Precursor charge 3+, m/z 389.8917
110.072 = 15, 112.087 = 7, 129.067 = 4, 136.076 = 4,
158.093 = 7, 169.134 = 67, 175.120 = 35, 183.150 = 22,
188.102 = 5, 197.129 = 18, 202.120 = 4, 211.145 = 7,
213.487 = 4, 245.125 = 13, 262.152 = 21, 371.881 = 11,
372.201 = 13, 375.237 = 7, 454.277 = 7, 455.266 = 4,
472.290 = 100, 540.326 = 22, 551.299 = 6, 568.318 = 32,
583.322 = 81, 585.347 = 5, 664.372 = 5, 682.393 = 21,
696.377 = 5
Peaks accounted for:
y4	472.29
y5-NH3	583.32
PV-CO internal	169.13
y1	175.12
b5	568.32
PI-CO internal	183.15
a5	540.33
y2	262.15
y6-NH3	682.39
PV internal	197.13
y2-NH3	245.13
b3	372.20
y3	375.24
y1-NH3	158.09
PI internal	211.15
y4-H2O	454.28
R-NH3 immonium	112.09
b5-NH3	551.30
b6	696.38
a2	188.10
y4-NH3	455.27
Leading candidate: NTRPVQPISR, confident, 99%
Theoretical neutral mass: 1166.6520 Da
Matched intensity: 91%
Bonds covered: 6 of 9
Protein match: Scleritin (I1VRM5)
Location: 131-140
Observed mass: 1166.653 Da
Cleavage: one end was not made by the enzyme
Residues whose order the peaks leave open: N1-R3, P4-V5

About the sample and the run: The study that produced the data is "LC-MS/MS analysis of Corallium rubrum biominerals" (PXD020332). The sample was sourced from Corallium rubrum. Recorded for this sample: material: sclerites; extract: insoluble organic matrix (acetic acid insoluble); setting: aquarium-cultured colonies, 18 °C seawater. Protease: trypsin. Spectra from Q Exactive HF.